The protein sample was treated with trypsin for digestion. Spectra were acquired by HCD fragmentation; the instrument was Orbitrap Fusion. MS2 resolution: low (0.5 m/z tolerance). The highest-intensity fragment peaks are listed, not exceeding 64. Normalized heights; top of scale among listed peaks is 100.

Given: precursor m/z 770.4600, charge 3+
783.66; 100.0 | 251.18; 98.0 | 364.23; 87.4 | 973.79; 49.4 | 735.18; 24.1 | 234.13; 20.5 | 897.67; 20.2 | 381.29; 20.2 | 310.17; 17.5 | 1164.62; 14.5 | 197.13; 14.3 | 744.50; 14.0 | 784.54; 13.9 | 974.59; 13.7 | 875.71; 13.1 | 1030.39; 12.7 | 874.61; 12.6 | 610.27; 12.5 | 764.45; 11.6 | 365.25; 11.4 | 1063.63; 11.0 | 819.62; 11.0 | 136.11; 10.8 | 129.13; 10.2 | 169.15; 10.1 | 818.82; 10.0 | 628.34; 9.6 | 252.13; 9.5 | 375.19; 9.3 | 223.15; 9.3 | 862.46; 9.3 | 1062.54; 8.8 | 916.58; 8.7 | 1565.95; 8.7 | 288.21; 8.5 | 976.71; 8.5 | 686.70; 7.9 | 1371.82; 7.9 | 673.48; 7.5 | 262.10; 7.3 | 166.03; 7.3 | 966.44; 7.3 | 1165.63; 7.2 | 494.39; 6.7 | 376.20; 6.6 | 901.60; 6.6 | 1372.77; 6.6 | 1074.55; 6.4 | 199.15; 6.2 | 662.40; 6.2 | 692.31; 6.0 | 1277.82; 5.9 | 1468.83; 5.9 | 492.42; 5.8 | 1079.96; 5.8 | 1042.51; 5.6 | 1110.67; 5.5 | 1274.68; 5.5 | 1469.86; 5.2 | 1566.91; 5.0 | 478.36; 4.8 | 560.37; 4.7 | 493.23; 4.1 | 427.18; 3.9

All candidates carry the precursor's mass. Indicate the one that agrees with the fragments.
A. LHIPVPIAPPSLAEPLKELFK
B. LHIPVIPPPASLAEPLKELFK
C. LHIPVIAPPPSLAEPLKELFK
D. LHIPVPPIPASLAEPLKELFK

C, namely LHIPVIAPPPSLAEPLKELFK. In terms of matched b and y ions, the counts are 13 for A, 11 for B, 18 for C and 10 for D.

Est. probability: 99%
Peak assignments:
- 783.66: y14(2+)
- 251.18: b2
- 364.23: b3
- 973.79: y18(2+)
- 735.18: y13(2+)
- 744.50: b7
- 875.71: y16(2+)
- 1030.39: y19(2+)
- 874.61: y7
- 764.45: p-H2O(3+)
- 365.25: b3 13C
- 129.13: y1-H2O
- 818.82: y15(2+)
- 223.15: a2
- 1565.95: y14
- 686.70: y12(2+)
- 1371.82: y12
- 673.48: b6
- 1372.77: y12 13C
- 1074.55: y9
- 1468.83: y13
- 1274.68: y11
- 1469.86: y13 13C
- 1566.91: y14 13C
- 560.37: b5